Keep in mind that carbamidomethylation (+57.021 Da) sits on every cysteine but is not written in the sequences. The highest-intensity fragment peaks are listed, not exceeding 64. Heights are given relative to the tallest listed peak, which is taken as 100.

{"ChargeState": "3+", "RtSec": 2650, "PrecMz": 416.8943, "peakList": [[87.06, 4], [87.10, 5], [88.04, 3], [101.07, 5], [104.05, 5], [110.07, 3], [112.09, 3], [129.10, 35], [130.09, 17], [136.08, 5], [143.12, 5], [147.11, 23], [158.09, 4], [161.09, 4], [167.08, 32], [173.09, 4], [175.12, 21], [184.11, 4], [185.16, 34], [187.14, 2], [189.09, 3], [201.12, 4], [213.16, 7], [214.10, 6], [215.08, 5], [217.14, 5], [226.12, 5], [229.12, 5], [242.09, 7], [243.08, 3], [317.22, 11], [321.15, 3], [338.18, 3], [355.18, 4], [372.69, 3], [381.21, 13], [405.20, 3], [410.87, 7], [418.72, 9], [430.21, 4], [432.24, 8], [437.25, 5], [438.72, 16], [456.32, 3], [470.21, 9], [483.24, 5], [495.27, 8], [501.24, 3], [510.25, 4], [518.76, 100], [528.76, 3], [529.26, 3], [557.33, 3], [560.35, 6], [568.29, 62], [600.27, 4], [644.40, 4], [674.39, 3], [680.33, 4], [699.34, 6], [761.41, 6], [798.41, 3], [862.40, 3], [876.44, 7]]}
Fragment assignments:
175.12 y1 +R
338.18 y2 +Y
437.25 y3 +V
680.33 y5 +NE
418.72 y6^2 +R
483.24 y7^2 +E
518.76 y8^2 +A
568.29 y9^2 +V
213.16 b2 +IV
158.09 y1-17
321.15 y2-17
510.25 y8-17^2
185.16 a2
201.12 int. EV-28
229.12 int. EV
87.06 imm(N)
112.09 imm(R-17)
136.08 imm(Y)
Best match: IVAERNEVYR, 99%
Elemental formula: C54H89N17O17
Error: -0.9 ppm
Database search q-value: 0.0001
Protein: RalA-binding protein 1 (Rlip, Q9VDG2)
Position in protein: 543-552
Taxon: Drosophila melanogaster
Probably co-isolated: QMLDSNKDGLK [z=3] - y1 147.11, y3 317.22, y4 432.24, y7 761.41, y8 876.44

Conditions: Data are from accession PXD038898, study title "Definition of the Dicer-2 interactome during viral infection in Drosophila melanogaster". The sample is from Drosophila melanogaster. Conditions of this sample: material: whole adult flies; extract: anti-GFP immunoprecipitate. Enzyme used for proteolysis: trypsin. Mass spectrometer used: Q Exactive.